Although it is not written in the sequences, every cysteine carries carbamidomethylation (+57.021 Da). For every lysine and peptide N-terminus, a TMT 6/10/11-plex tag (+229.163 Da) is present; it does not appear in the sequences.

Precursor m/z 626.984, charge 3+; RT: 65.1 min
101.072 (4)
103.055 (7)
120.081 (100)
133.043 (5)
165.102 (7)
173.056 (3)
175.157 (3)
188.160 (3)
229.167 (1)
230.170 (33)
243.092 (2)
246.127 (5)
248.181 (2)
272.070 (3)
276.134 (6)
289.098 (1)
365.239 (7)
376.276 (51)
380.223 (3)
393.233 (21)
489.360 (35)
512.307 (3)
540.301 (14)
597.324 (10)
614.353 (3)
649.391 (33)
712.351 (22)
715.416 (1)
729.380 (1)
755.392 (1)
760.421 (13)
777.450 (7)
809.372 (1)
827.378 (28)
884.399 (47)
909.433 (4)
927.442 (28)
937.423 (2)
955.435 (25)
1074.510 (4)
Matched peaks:
immonium Q 101.07
immonium F 120.08
immonium C(cam) 133.04
internal GD 173.06
intact tag 230.17
internal FQ 276.13
internal QC 289.10
a1 365.24
y1 376.28
b1 393.23
y2 489.36
a2 512.31
b2 540.30
b3 597.32
y3 649.39
b4 712.35
y4-NH3 760.42
y4 777.45
b5-H2O 809.37
b5 827.38
b6 884.40
a7 927.44
b7-H2O 937.42
b7 955.44
Peptide matches:
* YFGDDGAFQCLK (0.99)
Modifications: only the fixed ones | Chemical formula: C80[13C]8H129N17[15N]2O24S | Share of listed intensity explained: 91% | Bonds covered: 11 of 11 | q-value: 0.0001 | From protein: Serotransferrin (tfa, B8JL43) | Residues: 196-207 | Species: Danio rerio | Order taken from the database: none

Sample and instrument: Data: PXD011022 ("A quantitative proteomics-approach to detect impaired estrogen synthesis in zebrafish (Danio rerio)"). Sample species: Danio rerio. The sample: material: liver; time: 21 days exposure. Proteins were digested with trypsin. The spectra were recorded on Q Exactive.